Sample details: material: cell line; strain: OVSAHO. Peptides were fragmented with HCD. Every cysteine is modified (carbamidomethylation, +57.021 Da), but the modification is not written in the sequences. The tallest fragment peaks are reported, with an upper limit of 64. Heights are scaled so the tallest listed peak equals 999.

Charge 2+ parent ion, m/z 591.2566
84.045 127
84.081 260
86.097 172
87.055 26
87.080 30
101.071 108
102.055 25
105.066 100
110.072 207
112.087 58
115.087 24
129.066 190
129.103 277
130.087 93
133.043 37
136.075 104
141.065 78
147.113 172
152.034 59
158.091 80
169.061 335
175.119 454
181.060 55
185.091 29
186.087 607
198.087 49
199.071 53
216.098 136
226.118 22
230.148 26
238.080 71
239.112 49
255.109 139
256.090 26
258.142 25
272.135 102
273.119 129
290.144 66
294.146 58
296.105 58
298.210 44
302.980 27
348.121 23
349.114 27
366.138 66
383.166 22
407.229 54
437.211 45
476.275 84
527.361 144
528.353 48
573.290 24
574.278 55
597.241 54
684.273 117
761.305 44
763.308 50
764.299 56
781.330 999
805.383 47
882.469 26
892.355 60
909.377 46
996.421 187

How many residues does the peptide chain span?
The peptide is 10 residues long.

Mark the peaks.
- 84.045: imm Q-17
- 101.071: imm Q
- 112.087: imm R-17
- 133.043: imm C(cam)
- 158.091: a2
- 169.061: b2-17
- 175.119: y1
- 185.091: internal PS
- 186.087: b2
- 198.087: internal QS-18
- 216.098: internal QS
- 226.118: internal QP
- 255.109: b3-18
- 256.090: b3-17
- 272.135: y2-18
- 273.119: b3
- 290.144: y2
- 383.166: b4-18
- 437.211: y3
- 597.241: y4
- 684.273: y5
- 763.308: y6-18
- 764.299: y6-17
- 781.330: y6
- 892.355: b8
- 909.377: y7
- 996.421: y8

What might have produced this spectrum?
1) GQSQPSCFDR	confident